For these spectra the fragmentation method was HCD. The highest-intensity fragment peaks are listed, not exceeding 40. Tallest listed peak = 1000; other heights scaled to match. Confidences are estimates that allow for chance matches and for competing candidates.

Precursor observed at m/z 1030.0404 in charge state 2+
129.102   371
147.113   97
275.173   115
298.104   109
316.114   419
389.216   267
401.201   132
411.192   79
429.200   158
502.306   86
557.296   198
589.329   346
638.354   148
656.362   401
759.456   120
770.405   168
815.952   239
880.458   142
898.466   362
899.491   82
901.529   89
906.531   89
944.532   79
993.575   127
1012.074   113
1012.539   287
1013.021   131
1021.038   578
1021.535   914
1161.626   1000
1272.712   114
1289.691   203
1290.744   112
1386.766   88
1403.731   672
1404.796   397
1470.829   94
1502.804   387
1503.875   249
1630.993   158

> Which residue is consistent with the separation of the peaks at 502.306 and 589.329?
The gap is 87.023, which matches serine (S), residue mass 87.032.

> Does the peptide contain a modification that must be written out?
Yes. What should be reported: acetylation on the N-terminus.

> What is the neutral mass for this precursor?
2058.066 Da. Working: subtract the proton mass 1.00728 from the m/z, then multiply by 2.

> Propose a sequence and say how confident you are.
1. [Acetyl]-ESGLKVNQPASFAVSLNGAK, probability 99%

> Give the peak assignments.
ion	m/z
y1-H2O	129.102
y1	147.113
y3	275.173
b3-H2O	298.104
b3	316.114
y4	389.216
a4	401.201
b4-H2O	411.192
b4	429.200
y5	502.306
b5	557.296
y6	589.329
b6-H2O	638.354
b6	656.362
b7	770.405
y16^2	815.952
b8-H2O	880.458
b8	898.466
y19^2	944.532
prec-H2O^2	1021.038
prec-NH3^2	1021.535
y12	1161.626
y13	1289.691
y14	1403.731
y15	1502.804